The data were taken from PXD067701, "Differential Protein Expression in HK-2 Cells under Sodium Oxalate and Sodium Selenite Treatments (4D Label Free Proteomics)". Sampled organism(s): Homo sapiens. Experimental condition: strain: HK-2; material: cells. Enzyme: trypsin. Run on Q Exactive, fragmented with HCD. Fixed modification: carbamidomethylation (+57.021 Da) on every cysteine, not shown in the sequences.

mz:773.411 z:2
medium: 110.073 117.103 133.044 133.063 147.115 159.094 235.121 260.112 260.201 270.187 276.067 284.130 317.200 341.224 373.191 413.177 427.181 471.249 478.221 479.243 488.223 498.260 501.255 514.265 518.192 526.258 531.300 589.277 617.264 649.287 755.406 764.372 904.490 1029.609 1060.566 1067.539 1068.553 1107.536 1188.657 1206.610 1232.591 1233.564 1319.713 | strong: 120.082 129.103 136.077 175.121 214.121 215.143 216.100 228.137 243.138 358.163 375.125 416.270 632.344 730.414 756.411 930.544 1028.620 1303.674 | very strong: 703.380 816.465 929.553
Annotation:
* 175.121 = y1
* 317.200 = y3
* 416.270 = y4
* 531.300 = y5
* 632.344 = y6
* 703.380 = y7
* 816.465 = y8
* 929.553 = y9
* 1028.620 = y10
* 1188.657 = y11
* 1303.674 = y12
* 243.138 = b2
* 358.163 = b3
* 518.192 = b4
* 617.264 = b5
* 514.265 = y5-NH3
* 215.143 = a2
* 276.067 = int(DC)
* 373.191 = int(CVL)
* 488.223 = int(DCVL)
* 133.044 = immonium C(cam)
Best candidate: LEDCVLLATDVAAR, firm, 99%
Modifications: only the fixed ones
Molecular formula: C65H112N18O23S
Calculated monoisotopic mass: 1544.7868 Da
Cleavages seen: 11 of 13
Protein: ATP-dependent RNA helicase DDX24 (DDX24, Q9GZR7)
Protein positions: 636-649
Species: Homo sapiens
Measured neutral mass: 1544.807 Da
Order taken from the database: L1-E2